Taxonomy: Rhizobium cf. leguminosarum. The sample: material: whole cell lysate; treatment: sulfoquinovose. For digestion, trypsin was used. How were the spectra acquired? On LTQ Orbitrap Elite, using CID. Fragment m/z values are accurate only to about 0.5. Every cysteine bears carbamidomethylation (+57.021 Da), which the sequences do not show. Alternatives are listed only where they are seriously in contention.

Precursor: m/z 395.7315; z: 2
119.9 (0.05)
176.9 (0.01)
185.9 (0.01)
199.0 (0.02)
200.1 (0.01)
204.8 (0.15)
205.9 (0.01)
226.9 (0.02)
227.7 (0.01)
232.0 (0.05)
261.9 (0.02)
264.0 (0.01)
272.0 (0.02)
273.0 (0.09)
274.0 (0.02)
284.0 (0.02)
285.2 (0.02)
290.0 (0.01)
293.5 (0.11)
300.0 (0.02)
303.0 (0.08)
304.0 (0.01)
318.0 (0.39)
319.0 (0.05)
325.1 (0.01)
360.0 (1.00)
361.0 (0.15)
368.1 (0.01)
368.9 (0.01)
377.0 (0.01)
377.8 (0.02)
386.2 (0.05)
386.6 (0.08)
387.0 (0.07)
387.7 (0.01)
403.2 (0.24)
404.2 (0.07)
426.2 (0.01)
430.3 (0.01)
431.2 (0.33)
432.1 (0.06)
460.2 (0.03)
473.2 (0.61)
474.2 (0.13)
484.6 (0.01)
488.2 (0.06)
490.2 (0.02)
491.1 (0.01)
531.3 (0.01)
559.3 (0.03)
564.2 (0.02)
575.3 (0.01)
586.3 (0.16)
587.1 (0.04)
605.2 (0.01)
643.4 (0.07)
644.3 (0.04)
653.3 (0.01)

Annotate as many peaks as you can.
232.0 y2, 303.0 y3, 360.0 y4, 473.2 y5, 586.3 y6, 293.5 y6++, 643.4 y7, 204.8 b2, 318.0 b3, 431.2 b4, 488.2 b5, 559.3 b6, 403.2 a4, 460.2 a5, 386.6 precursor-H2O++, 361.0 y4 iso1, 432.1 b4 iso1, 474.2 y5 iso1, 587.1 y6 iso1, 644.3 y7 iso1

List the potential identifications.
FGLLGAGR
Reliability: 98%

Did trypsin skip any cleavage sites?
No missed cleavages.